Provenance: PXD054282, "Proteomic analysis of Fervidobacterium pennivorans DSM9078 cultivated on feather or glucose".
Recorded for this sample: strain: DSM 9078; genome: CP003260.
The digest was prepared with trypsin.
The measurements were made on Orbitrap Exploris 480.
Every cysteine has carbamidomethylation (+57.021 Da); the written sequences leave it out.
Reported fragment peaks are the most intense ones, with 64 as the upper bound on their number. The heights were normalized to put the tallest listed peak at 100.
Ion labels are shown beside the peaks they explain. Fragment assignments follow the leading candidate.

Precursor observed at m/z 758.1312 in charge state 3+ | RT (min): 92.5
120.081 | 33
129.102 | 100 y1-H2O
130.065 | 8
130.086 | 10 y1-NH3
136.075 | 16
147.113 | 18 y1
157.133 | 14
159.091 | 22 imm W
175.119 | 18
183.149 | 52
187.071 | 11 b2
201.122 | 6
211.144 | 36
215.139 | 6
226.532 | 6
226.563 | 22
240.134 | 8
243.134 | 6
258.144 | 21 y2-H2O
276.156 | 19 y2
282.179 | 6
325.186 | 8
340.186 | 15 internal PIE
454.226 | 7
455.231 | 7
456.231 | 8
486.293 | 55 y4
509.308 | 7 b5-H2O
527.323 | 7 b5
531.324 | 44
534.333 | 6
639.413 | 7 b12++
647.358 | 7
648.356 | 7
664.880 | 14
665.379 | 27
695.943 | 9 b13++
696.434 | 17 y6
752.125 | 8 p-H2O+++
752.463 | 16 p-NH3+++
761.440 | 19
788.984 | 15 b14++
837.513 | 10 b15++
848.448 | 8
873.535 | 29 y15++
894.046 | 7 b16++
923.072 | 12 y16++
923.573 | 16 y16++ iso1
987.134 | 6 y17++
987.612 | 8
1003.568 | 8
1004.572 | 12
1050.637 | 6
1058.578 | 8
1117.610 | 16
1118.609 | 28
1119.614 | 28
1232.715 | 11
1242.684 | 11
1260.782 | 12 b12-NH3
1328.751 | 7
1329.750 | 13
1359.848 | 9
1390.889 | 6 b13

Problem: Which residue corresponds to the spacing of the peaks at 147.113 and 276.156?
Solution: That is a gap of 129.043, so it matches glutamate (E) (residue mass 129.043).

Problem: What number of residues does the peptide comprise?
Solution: Length: 20 residues.

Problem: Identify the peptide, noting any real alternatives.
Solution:
1. EGIKVGLLRPITIWPIPIEK, 0.99

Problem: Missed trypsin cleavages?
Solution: It contains 1, located after K4.

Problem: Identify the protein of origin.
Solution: 2-oxoacid:ferredoxin oxidoreductase, alpha subunit (Ferpe_1631, H9UDU7), residues 305 to 324.

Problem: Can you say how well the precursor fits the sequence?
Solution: The theoretical value, m/z 758.1312, yields a relative error of 0.0 ppm.